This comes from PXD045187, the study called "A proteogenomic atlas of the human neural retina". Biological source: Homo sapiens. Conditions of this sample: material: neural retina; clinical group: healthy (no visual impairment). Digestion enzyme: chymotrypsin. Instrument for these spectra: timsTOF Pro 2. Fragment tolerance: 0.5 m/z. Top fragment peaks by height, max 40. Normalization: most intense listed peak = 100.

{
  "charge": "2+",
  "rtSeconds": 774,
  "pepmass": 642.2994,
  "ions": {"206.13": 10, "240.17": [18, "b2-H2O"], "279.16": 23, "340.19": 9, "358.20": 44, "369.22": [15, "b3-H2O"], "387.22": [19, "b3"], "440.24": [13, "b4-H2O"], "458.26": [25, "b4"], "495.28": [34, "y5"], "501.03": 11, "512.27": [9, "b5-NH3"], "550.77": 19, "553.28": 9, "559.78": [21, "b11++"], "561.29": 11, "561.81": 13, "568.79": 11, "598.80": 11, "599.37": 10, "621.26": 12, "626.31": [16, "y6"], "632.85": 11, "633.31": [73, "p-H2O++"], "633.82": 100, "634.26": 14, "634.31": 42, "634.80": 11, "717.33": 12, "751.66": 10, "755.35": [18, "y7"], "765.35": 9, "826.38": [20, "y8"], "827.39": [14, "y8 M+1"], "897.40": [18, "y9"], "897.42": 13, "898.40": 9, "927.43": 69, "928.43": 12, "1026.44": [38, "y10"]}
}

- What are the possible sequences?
  EKEAAEMGKGSF, probability 99%

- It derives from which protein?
  Elongation factor 1-alpha 1 (EEF1A1, P68104), residues 43 to 54 (shared; other genes: 2).

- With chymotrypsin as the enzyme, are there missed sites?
  No missed cleavages.

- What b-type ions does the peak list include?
  b3, b4 and b11.